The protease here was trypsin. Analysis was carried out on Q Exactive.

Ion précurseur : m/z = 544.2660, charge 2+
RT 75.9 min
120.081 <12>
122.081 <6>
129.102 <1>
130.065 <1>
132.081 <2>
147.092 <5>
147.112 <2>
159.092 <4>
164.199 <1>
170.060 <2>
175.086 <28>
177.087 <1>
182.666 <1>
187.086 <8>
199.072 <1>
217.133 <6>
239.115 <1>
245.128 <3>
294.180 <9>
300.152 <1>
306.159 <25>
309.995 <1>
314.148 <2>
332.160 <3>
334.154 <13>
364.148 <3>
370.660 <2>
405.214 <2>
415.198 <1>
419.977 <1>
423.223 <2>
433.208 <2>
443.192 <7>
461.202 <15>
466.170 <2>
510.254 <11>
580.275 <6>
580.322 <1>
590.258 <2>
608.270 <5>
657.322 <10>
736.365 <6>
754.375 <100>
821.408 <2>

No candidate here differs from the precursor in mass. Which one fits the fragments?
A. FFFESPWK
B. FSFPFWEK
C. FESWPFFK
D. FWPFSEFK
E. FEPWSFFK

Candidate D.

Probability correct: 99%
What each peak is: 120.081 is immonium F, 129.102 is y(1)-H2O, 147.112 is y(1), 159.092 is immonium W, 217.133 is int PF-CO, 245.128 is int PF, 294.180 is y(2), 306.159 is a(2), 314.148 is int PFS-H2O, 332.160 is int PFS, 334.154 is b(2), 364.148 is int FSE, 405.214 is y(3)-H2O, 423.223 is y(3), 461.202 is int PFSE, 510.254 is y(4), 608.270 is int PFSEF, 657.322 is y(5), 736.365 is y(6)-H2O, 754.375 is y(6)